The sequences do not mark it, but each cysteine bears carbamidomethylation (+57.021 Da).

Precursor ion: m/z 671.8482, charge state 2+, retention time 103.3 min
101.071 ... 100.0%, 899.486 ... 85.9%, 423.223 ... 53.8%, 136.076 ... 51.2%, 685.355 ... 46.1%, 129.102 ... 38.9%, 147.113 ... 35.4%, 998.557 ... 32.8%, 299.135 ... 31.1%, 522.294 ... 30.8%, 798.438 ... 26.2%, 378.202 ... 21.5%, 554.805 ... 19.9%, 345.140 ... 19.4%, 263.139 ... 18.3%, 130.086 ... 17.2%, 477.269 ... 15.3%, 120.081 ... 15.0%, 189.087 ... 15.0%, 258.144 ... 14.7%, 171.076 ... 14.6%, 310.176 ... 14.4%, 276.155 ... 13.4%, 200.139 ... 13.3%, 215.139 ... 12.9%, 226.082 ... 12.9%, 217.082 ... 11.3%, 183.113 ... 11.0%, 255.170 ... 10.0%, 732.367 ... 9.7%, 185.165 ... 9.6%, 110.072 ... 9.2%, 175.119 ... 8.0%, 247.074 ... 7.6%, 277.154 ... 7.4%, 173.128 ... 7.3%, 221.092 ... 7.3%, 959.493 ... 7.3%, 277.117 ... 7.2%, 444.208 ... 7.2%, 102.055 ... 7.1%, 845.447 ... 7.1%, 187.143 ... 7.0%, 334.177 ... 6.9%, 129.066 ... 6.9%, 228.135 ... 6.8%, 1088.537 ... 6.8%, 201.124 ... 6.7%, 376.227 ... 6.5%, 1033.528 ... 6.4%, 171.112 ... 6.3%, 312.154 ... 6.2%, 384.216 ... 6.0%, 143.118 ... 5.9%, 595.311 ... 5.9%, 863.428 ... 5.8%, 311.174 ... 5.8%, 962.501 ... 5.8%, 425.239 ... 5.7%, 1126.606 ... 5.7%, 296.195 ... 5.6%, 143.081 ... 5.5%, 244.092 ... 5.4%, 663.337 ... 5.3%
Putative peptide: (fo)-TSQVTLYVFEK
Conf.: 0.65
Other possibilities: TS(fo)QVTLYVFEK (prob. 0.20); T(fo)SQVTLYVFEK (prob. 0.05)
The doubt is over which residue is modified.
Source protein: Myelin protein P0 (Mpz, P27573) | Position in protein: 139-149 | Observed mass: 1341.682 Da
Fragment matches (first sequence):
- immonium Q, 101.071
- a1, 102.055
- immonium F, 120.081
- y1-H2O, 129.102
- y1-NH3, 130.086
- immonium Y, 136.076
- y1, 147.113
- internal VT-CO, 173.128
- internal VT-H2O, 183.113
- internal TL-CO, 187.143
- a2, 189.087
- internal QV-CO, 200.139
- internal VT, 201.124
- internal TL, 215.139
- b2, 217.082
- internal QV, 228.135
- y2-H2O, 258.144
- internal YV, 263.139
- y2, 276.155
- internal FE, 277.117
- internal LY, 277.154
- y5-H2O++, 334.177
- b3, 345.140
- internal TLY, 378.202
- y3, 423.223
- b4, 444.208
- internal VTLY, 477.269
- y4, 522.294
- y9-H2O++, 554.805
- precursor-NH3++, 663.337
- y5, 685.355
- y6, 798.438
- y7, 899.486
- y8, 998.557
- y9, 1126.606

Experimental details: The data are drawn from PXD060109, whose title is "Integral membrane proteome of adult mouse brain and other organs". The sample comes from Mus musculus. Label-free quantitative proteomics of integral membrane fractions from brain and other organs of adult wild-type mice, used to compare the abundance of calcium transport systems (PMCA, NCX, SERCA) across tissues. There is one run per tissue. The sample: genotype: wild type; material: skeletal muscle; extract: integral membrane fraction (carbonate-extracted); time: adult. Digestion enzyme: trypsin.